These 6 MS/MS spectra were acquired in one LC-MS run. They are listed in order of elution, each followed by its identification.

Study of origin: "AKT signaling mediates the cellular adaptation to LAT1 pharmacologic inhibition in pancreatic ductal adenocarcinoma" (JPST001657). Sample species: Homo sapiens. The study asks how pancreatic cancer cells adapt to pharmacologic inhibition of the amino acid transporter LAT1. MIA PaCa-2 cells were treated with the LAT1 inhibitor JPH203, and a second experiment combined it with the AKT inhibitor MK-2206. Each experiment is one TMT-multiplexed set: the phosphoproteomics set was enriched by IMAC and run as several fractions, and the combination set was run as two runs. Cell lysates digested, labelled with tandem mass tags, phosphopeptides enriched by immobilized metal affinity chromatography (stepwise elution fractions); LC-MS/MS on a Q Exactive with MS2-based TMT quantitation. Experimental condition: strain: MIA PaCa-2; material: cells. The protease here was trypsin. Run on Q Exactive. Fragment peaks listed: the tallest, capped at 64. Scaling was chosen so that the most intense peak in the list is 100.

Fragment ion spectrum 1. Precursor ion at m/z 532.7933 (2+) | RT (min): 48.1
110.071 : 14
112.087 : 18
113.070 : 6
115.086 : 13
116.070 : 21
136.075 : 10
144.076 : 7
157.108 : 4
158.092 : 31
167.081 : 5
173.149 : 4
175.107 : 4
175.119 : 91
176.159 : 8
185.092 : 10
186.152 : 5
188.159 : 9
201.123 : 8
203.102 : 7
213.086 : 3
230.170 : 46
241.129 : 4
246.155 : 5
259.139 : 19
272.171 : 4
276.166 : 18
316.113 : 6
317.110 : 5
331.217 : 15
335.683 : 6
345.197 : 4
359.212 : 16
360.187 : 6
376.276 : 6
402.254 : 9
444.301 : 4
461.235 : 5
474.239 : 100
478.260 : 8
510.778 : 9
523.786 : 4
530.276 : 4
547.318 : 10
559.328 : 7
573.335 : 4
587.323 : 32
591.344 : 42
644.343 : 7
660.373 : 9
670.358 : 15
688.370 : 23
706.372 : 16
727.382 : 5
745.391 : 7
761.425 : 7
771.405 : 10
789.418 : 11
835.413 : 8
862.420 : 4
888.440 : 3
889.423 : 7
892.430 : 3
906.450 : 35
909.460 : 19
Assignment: [TMT6plex]-EDITTTR (secure)
Precursor mass error: +0.8 ppm
Marked peaks:
112.087  immonium R-NH3
157.108  y1-H2O
158.092  y1-NH3
175.107  int(TT-CO)
175.119  y1
185.092  int(TT-H2O)
203.102  int(TT)
230.170  intact tag
259.139  y2-NH3
276.166  y2
331.217  a1
359.212  b1
360.187  y3-NH3
461.235  y4-NH3
474.239  b2
478.260  y4
523.786  prec-H2O²⁺
559.328  a3
573.335  y5-H2O
587.323  b3
591.344  y5
660.373  a4
670.358  b4-H2O
688.370  b4
706.372  y6
761.425  a5
771.405  b5-H2O
789.418  b5

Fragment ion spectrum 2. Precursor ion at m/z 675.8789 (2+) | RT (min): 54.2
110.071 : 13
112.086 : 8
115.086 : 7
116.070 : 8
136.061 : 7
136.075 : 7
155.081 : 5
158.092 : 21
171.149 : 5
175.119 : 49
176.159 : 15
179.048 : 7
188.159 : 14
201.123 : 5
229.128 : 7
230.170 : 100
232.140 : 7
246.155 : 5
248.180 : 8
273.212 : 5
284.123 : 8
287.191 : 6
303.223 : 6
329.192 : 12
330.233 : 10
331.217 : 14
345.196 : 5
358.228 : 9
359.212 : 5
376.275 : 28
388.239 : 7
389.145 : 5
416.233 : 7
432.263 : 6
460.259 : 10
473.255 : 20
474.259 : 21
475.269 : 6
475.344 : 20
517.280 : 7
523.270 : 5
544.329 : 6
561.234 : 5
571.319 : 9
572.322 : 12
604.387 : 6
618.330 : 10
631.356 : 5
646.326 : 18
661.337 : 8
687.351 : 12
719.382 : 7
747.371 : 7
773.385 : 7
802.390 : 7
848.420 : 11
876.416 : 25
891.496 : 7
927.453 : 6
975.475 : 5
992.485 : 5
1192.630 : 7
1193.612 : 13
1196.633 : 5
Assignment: [TMT6plex]-TEGETEVK[TMT6plex] (secure)
Precursor mass error: -0.9 ppm
Marked peaks:
230.170  intact tag
303.223  a1
331.217  b1
376.275  y1
432.263  a2
460.259  b2
475.344  y2
517.280  b3
604.387  y3
618.330  a4
646.326  b4
747.371  b5
848.420  a6
876.416  b6
891.496  y6
975.475  b7

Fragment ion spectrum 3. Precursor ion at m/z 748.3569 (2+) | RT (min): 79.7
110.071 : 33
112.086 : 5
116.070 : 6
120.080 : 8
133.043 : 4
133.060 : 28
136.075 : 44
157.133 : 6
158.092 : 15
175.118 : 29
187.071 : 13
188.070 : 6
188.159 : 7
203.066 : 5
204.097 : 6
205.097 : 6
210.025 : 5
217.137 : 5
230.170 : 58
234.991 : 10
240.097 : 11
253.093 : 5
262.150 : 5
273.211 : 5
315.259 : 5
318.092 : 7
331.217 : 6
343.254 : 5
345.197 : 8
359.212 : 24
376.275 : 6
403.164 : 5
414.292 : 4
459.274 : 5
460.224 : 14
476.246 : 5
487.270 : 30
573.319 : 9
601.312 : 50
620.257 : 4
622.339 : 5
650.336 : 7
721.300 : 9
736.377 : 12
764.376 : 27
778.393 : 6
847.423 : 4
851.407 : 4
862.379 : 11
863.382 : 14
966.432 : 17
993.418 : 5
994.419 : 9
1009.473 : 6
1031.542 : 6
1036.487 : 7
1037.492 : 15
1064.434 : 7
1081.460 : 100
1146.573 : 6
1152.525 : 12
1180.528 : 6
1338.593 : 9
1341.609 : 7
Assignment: [TMT6plex]-DDC[Carbamidomethyl]ELMLQSR (probable)
Precursor mass error: -1.1 ppm
Marked peaks:
112.086  immonium R-NH3
133.043  immonium C(cam)
158.092  y1-NH3
175.118  y1
230.170  intact tag
262.150  y2
345.197  b1
460.224  b2
620.257  b3
862.379  b5
993.418  b6
1036.487  y8

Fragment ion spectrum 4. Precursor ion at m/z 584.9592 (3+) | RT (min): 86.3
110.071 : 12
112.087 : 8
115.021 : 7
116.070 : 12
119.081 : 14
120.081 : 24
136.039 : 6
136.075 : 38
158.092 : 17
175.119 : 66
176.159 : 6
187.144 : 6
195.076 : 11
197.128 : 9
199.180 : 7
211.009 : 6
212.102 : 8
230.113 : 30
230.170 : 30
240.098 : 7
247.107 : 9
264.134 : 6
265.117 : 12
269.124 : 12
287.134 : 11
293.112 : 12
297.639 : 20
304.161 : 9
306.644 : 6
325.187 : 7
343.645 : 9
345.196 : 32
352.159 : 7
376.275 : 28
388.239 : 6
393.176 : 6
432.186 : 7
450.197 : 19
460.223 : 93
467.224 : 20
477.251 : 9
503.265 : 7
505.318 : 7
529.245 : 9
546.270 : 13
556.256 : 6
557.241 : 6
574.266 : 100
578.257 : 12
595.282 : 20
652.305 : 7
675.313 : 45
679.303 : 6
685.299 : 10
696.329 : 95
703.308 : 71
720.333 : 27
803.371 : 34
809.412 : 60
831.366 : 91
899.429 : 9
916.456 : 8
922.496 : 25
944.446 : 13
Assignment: [TMT6plex]-DDNEQLITQYER (secure)
Precursor mass error: +1.6 ppm
Marked peaks:
112.087  immonium R-NH3
136.075  immonium Y
158.092  y1-NH3
175.119  y1
212.102  int(TQ-H2O)
230.113  int(TQ)
230.170  intact tag
265.117  int(YE-CO)
287.134  y2-NH3
293.112  int(YE)
304.161  y2
345.196  b1
393.176  int(TQY)
450.197  y3-NH3
460.223  b2
467.224  y3
546.270  a3
556.256  b3-H2O
557.241  b3-NH3
574.266  b3
578.257  y4-NH3
595.282  y4
675.313  a4
679.303  y5-NH3
685.299  b4-H2O
696.329  y5
703.308  b4
803.371  a5
809.412  y6
831.366  b5
916.456  a6
922.496  y7
944.446  b6

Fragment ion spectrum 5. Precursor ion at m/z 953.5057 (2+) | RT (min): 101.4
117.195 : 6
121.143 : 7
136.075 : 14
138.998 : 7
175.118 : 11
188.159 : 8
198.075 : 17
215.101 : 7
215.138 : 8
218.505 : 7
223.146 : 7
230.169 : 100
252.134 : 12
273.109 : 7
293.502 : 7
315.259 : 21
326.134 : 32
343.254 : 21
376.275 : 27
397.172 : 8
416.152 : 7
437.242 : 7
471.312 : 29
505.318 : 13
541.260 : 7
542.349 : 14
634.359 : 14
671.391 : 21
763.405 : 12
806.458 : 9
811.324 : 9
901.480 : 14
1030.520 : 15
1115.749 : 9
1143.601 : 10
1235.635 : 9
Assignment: [TMT6plex]-LQAETEELEEEK[TMT6plex] (secure)
Precursor mass error: -0.8 ppm
Marked peaks:
230.169  intact tag
315.259  a1
343.254  b1
376.275  y1
471.312  b2
505.318  y2
542.349  b3
634.359  y3
671.391  b4
763.405  y4
901.480  b6
1030.520  b7
1143.601  b8

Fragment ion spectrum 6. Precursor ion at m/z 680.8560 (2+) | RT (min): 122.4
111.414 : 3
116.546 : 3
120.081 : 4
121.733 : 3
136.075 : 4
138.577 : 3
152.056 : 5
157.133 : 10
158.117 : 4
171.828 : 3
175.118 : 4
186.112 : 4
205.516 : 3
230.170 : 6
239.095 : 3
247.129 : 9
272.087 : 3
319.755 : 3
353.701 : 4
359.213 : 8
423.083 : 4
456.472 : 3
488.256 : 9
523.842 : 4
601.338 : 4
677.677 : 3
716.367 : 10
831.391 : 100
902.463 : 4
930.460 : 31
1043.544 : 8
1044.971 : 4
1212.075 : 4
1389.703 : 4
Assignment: [TMT6plex]-EELDDVIALD (secure)
Precursor mass error: +0.2 ppm
Marked peaks:
230.170  intact tag
247.129  y2
359.213  b1
488.256  b2
601.338  b3
716.367  b4
831.391  b5
902.463  a6
930.460  b6
1043.544  b7